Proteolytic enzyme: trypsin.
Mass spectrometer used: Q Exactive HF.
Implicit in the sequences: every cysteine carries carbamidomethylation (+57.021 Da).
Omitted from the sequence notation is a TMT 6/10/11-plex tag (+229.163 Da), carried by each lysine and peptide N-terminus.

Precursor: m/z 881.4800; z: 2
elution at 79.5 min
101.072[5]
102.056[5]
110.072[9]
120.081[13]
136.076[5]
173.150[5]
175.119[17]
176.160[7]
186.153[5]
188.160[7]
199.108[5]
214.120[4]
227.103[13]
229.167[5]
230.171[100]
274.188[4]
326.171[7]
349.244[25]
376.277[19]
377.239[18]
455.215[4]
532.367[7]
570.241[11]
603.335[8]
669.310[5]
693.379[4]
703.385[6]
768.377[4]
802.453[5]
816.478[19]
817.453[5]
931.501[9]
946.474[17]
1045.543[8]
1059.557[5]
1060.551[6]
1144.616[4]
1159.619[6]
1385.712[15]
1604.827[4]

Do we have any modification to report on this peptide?
No modification to report.

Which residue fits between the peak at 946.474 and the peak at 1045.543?
The two peaks differ by 99.069; this matches valine (V), residue mass 99.068.

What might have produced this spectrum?
FPEVEDVVMVNVR - 99%

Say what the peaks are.
102.056 imm E, 120.081 imm F, 175.119 y1, 230.171 tag ion, 274.188 y2, 326.171 internal PEV, 349.244 a1, 377.239 b1, 455.215 internal PEVE, 570.241 internal PEVED, 603.335 b3, 669.310 internal PEVEDV, 816.478 y7, 931.501 y8, 946.474 b6, 1045.543 b7, 1060.551 y9, 1144.616 b8, 1159.619 y10, 1385.712 y12

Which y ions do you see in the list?
y1, y2, y7, y8, y9, y10 and y12.

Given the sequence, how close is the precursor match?
From the calculated m/z, 881.4740, an error of +6.8 ppm follows.

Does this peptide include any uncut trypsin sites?
There are none.